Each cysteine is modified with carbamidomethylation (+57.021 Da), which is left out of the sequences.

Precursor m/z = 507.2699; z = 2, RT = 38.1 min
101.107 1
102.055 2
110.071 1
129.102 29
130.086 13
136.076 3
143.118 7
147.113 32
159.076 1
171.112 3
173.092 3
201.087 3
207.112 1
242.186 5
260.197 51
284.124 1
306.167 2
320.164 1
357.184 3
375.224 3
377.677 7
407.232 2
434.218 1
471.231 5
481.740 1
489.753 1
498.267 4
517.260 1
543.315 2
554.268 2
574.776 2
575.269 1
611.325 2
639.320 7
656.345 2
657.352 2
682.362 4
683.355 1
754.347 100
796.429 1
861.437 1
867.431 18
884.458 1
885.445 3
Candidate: AERNPADLK (99%)
PTMs: none
Formula: C42H72N14O15
Calculated mass: 1012.5302 Da
Explained intensity: 88%
Bond coverage: 6 of 8
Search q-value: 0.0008
Measured neutral mass: 1012.525 Da
Residues the ladder does not order: A1-E2, P5-A6
Marked peaks: 147.113 y1, 260.197 y2, 375.224 y3, 543.315 y5, 657.352 y6, 407.232 y7²⁺, 201.087 b2, 357.184 b3, 471.231 b4, 639.320 b6, 320.164 b6²⁺, 754.347 b7, 377.677 b7²⁺, 867.431 b8, 434.218 b8²⁺, 129.102 y1-H2O, 130.086 y1-NH3, 242.186 y2-H2O, 796.429 y7-NH3, 173.092 a2, 611.325 a6, 498.267 prec-H2O²⁺, 284.124 internal PAD, 101.107 Imm-K, 102.055 Imm-E

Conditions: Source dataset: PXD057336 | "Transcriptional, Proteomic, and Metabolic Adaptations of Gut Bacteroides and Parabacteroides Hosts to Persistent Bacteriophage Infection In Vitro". The enzyme used for digestion was trypsin. For these measurements the instrument was Orbitrap Exploris 480 and fragmentation was done by HCD.